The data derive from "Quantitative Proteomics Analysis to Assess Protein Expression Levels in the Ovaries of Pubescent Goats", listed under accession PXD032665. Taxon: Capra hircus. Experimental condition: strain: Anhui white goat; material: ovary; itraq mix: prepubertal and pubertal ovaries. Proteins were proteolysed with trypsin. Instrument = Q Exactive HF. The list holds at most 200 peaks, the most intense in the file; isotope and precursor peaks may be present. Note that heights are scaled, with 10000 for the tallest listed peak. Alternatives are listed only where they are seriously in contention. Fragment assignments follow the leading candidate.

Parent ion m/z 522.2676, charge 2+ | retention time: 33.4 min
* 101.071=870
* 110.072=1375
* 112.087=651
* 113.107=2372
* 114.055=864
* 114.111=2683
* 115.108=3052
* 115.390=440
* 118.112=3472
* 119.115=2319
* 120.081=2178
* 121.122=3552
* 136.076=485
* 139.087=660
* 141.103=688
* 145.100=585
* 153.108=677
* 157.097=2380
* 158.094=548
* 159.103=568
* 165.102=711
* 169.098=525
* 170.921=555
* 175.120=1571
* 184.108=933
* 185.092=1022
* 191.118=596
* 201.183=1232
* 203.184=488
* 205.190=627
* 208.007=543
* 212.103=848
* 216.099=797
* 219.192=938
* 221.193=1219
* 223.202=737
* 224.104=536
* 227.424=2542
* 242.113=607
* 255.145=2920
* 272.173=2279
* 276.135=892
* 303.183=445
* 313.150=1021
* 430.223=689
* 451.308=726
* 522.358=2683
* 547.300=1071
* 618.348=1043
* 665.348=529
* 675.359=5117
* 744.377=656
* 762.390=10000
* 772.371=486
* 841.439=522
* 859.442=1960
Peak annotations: 175.120 = y1+, 272.173 = y2+, 547.300 = y4+, 618.348 = y5+, 675.359 = y6+, 762.390 = y7+, 859.442 = y8+, 430.223 = y8++, 185.092 = b2+, 772.371 = b8+, 158.094 = y1-NH3+, 255.145 = y2-NH3+, 744.377 = y7-H2O+, 841.439 = y8-H2O+, 157.097 = a2+, 141.103 = int(AP-CO), 169.098 = int(AP), 216.099 = int(SGA), 224.104 = int(PSG-H2O), 242.113 = int(PSG), 276.135 = int(FQ), 313.150 = int(APSG), 101.071 = Imm-Q, 112.087 = Imm-R-NH3, 113.107 = tag reporter, 114.111 = tag reporter, 115.108 = tag reporter, 118.112 = tag reporter, 119.115 = tag reporter, 121.122 = tag reporter
Candidate: (ac)-AAPSGAFQPR - near certain, 99%
Mass error: +1.0 ppm | Intensity explained: 70% | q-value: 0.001 | Protein: 18S rRNA (pseudouridine(1248)-N1)-methyltransferase (EMG1, A0A452DP97) | Residues: 2-11 | Protein's organism: Capra hircus